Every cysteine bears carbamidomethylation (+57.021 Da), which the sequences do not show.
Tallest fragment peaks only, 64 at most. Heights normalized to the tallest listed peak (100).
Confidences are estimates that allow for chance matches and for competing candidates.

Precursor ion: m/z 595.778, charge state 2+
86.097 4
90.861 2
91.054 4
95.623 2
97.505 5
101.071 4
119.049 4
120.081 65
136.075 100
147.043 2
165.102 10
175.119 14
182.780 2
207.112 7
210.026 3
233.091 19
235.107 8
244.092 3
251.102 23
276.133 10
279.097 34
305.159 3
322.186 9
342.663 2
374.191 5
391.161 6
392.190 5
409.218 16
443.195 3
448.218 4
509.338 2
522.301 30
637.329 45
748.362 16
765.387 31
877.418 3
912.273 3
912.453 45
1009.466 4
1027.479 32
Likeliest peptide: YDFQDLSFR (very high, 99%)
Mods: none | Molecular formula: C55H75N13O17 | Calculated mass: 1189.5404 Da | Intensity explained: 88% | Cleavages seen: 8 of 8 | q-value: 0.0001 | Precursor neutral mass: 1189.541 Da | Residues the ladder does not order: none
Identified fragments:
- 86.10: imm(L/I)
- 101.07: imm(Q)
- 120.08: imm(F)
- 136.08: imm(Y)
- 175.12: y1
- 207.11: int(SF-CO)
- 235.11: int(SF)
- 244.09: int(QD)
- 251.10: a2
- 276.13: int(FQ)
- 279.10: b2
- 305.16: y2-NH3
- 322.19: y2
- 374.19: y6-H2O++
- 391.16: int(DFQ)
- 392.19: y3-NH3
- 409.22: y3
- 448.22: y7-NH3++
- 522.30: y4
- 637.33: y5
- 748.36: y6-NH3
- 765.39: y6
- 912.45: y7
- 1009.47: y8-H2O
- 1027.48: y8

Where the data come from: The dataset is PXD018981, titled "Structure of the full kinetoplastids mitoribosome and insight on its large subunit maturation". Species listed for the study: Leishmania tarentolae and Trypanosoma cruzi cruzi. Proteolytic enzyme: trypsin. Source instrument: Q Exactive.